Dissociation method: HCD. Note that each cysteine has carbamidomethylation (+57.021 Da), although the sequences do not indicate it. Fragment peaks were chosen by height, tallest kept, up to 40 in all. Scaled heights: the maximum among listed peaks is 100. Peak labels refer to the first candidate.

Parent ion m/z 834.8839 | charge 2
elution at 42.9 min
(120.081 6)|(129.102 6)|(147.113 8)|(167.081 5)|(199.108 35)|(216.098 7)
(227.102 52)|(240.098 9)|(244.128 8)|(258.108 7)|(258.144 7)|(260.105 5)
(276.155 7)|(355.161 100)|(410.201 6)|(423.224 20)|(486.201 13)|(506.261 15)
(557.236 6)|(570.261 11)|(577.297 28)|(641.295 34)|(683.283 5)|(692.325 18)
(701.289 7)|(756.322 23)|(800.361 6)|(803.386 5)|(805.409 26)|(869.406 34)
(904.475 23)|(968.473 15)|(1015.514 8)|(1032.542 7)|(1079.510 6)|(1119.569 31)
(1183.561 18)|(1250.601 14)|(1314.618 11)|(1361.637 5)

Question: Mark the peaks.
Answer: 147.113 -> y1 +K; 276.155 -> y2 +E; 423.224 -> y3 +F; 570.261 -> y4 +M[Oxidation]; 641.295 -> y5 +A; 756.322 -> y6 +D; 869.406 -> y7 +L; 968.473 -> y8 +V; 1183.561 -> y10 +SQ; 227.102 -> b2 +PE; 355.161 -> b3 +Q; 486.201 -> b4 +M; 701.289 -> b6 +SQ; 800.361 -> b7 +V; 129.102 -> y1-H2O; 258.144 -> y2-H2O; 506.261 -> y4-CH4SO; 577.297 -> y5-CH4SO; 692.325 -> y6-CH4SO; 805.409 -> y7-CH4SO; 904.475 -> y8-CH4SO; 1079.510 -> y9-NH3; 1119.569 -> y10-CH4SO; 1250.601 -> y11-CH4SO; 683.283 -> b6-H2O; 199.108 -> a2; 216.098 -> internal SQ; 240.098 -> internal EQ-H2O; 258.108 -> internal EQ; 260.105 -> internal QM; 120.081 -> immonium F

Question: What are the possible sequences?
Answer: PEQMSQVLDAM[Oxidation]FEK (confidence 99%)